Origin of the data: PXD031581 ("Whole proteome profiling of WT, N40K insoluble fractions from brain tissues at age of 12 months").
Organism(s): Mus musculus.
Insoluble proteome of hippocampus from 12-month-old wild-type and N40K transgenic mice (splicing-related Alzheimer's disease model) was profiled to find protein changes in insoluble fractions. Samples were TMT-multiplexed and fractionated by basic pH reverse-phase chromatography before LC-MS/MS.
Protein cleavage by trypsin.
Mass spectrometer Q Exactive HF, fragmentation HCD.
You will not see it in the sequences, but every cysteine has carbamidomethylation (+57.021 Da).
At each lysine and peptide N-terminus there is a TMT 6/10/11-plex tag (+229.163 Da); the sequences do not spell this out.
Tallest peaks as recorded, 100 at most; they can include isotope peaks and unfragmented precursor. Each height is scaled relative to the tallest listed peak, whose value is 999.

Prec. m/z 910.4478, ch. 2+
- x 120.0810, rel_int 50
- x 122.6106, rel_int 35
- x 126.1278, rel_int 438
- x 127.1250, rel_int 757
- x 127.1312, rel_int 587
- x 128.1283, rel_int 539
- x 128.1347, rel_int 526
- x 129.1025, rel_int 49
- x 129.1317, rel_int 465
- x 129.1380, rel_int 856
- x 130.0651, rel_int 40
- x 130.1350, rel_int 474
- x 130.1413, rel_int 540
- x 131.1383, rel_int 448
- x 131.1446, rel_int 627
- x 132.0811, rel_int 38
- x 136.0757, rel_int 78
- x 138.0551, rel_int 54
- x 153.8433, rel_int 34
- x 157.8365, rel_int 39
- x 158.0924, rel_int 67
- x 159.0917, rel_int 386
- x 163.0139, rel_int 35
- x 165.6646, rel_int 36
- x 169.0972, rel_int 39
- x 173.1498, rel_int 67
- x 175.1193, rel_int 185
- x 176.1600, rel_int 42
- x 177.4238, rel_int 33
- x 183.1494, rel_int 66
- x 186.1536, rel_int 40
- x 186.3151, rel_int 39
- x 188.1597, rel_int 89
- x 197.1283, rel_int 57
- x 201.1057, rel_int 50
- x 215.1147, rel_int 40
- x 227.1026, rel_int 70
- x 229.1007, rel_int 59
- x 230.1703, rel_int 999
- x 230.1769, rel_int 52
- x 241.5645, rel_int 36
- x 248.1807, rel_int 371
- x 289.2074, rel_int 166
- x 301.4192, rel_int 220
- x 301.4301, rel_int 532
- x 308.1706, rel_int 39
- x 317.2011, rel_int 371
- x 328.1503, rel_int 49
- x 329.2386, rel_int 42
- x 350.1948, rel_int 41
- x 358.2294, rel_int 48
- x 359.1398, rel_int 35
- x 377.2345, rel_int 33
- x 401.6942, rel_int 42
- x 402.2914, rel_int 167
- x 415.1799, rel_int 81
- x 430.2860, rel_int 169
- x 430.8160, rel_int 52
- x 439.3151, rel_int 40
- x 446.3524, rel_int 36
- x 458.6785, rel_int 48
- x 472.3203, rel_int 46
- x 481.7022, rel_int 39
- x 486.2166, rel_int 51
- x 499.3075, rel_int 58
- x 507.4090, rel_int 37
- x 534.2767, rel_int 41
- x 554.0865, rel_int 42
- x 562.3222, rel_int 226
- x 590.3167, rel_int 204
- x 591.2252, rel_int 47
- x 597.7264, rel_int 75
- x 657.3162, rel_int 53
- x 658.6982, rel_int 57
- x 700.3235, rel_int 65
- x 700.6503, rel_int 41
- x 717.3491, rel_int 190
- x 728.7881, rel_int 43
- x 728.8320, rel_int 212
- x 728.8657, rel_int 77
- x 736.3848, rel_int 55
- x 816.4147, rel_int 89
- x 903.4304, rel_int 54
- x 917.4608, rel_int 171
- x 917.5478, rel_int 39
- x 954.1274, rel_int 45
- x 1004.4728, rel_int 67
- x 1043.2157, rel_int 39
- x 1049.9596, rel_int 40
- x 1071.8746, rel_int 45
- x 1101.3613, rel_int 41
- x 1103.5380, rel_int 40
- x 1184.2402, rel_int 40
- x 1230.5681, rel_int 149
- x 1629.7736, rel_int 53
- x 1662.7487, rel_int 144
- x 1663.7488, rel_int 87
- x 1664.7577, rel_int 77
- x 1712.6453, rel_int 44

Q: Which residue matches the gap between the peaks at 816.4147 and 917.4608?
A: Peak-to-peak difference 101.0461; matches threonine (T), residue mass 101.0477.

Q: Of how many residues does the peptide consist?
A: It has 13 residues.

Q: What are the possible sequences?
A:
* SLCPETWPMWAGR 99%

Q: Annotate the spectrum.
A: intact tag = 230.1703, tag reporter = 129.1380, tag reporter = 127.1250, tag reporter = 131.1446, tag reporter = 127.1312, tag reporter = 130.1413, tag reporter = 128.1283, tag reporter = 128.1347, tag reporter = 130.1350, tag reporter = 129.1317, tag reporter = 131.1383, tag reporter = 126.1278, W immonium = 159.0917, b1 = 317.2011, a3 = 562.3222, b3 = 590.3167, y6 = 717.3491, y1 = 175.1193, b6 = 917.4608, b2 = 430.2860, a2 = 402.2914, a1 = 289.2074, y10 = 1230.5681, b5 = 816.4147, internal-WPM = 415.1799, y8 = 1004.4728, y1-NH3 = 158.0924, y6-NH3 = 700.3235, y7 = 903.4304, internal-PMWA = 486.2166, internal-PET = 328.1503, b7 = 1103.5380, y2-NH3 = 215.1147

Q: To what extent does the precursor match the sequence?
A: Calculation gives m/z 910.4447, hence an error of +3.4 ppm.